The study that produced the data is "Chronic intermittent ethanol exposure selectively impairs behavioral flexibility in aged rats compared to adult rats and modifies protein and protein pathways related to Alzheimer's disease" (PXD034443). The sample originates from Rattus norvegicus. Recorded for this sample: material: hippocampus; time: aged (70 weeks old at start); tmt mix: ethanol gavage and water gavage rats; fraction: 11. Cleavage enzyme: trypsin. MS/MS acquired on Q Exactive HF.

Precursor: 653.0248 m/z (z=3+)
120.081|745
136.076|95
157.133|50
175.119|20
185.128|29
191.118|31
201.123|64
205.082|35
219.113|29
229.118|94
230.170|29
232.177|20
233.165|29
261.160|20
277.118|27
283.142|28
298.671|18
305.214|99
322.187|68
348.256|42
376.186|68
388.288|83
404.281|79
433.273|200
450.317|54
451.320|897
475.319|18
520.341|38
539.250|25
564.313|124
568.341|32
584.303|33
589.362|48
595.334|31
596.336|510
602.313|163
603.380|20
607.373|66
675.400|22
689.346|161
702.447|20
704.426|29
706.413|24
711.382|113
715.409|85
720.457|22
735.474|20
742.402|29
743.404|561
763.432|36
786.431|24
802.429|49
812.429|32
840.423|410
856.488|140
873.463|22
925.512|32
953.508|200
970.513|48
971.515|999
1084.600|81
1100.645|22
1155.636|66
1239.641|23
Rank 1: (tmtpro)-QYFLDLALSC(triox)K(tmtpro) (fairly confident, 90%)
Explained intensity: 75% | Cleavages seen: 10 of 10 | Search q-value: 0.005 | From protein: Phospholipid-transporting ATPase (Atp8a1, A6JDA0) | Protein positions: 744-754 | Species: Rattus norvegicus | Neutral mass: 1956.053 Da | Residues the ladder does not order: none
Identified fragments:
120.081|745 <F immonium>
136.076|95 <Y immonium>
157.133|50 <int(LA-28)>
175.119|20 <?>
185.128|29 <int(LA)>
191.118|31 <?>
201.123|64 <int(LS)>
205.082|35 <?>
219.113|29 <?>
229.118|94 <int(LD)>
230.170|29 <?>
232.177|20 <?>
233.165|29 <int(FL-28)>
261.160|20 <int(FL)>
277.118|27 <?>
283.142|28 <?>
298.671|18 <?>
305.214|99 <cleaved tag>
322.187|68 <?>
348.256|42 <?>
376.186|68 <int(FLD)>
388.288|83 <?>
404.281|79 <?>
433.273|200 <b1>
450.317|54 <?>
451.320|897 <y1>
475.319|18 <?>
520.341|38 <?>
539.250|25 <int(YFLD)>
564.313|124 <?>
568.341|32 <a2>
584.303|33 <y2-18>
589.362|48 <?>
595.334|31 <?>
596.336|510 <b2>
602.313|163 <y2>
603.380|20 <?>
607.373|66 <?>
675.400|22 <?>
689.346|161 <y3>
702.447|20 <?>
704.426|29 <?>
706.413|24 <?>
711.382|113 <?>
715.409|85 <a3>
720.457|22 <?>
735.474|20 <?>
742.402|29 <?>
743.404|561 <b3>
763.432|36 <?>
786.431|24 <?>
802.429|49 <y4>
812.429|32 <?>
840.423|410 <?>
856.488|140 <b4>
873.463|22 <y5>
925.512|32 <?>
953.508|200 <b5-18>
970.513|48 <?>
971.515|999 <b5>
1084.600|81 <b6>
1100.645|22 <?>
1155.636|66 <b7>
1239.641|23 <?>